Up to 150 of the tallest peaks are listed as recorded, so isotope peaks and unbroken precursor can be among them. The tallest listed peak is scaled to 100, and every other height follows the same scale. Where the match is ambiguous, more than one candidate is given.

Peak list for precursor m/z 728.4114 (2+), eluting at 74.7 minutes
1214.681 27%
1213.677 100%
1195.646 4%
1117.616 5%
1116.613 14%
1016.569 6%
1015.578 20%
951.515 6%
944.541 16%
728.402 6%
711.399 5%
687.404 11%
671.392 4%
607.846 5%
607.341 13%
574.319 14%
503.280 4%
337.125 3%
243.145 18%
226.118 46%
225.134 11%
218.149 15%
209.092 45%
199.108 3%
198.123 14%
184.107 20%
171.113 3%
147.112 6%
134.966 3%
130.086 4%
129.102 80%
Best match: NKPTAGSIIALGDAK (almost certain, 99%)
Modified residues: none
Theoretical neutral mass: 1454.8093 Da
Mass error: -0.7 ppm
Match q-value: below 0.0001
Species: Chlamydomonas reinhardtii
Observed mass: 1454.808 Da
Ions assigned: 147.112 y1+, 218.149 y2+, 503.280 y5+, 574.319 y6+, 687.404 y7+, 944.541 y10+, 1015.578 y11+, 1116.613 y12+, 1213.677 y13+, 607.341 y13++, 671.392 y14++, 243.145 b2+, 129.102 y1-H2O+, 130.086 y1-NH3+, 225.134 b2-H2O+, 226.118 b2-NH3+, 171.113 LG internal, 199.108 PT internal, 607.846 y13++ 13C, 1117.616 y12+ 13C, 1214.681 y13+ 13C

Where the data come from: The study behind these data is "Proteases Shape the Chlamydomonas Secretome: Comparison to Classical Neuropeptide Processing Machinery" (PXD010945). This one is from Chlamydomonas reinhardtii. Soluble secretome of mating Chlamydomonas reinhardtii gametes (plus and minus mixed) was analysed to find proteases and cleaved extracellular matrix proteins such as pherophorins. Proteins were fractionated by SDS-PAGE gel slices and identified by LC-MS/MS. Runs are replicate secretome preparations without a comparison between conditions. Experimental condition: material: soluble secretome of mating gametes; extract: SDS-PAGE gel slice, tryptic digest. Proteins were digested with trypsin. Tandem mass spectra were obtained on Orbitrap Fusion.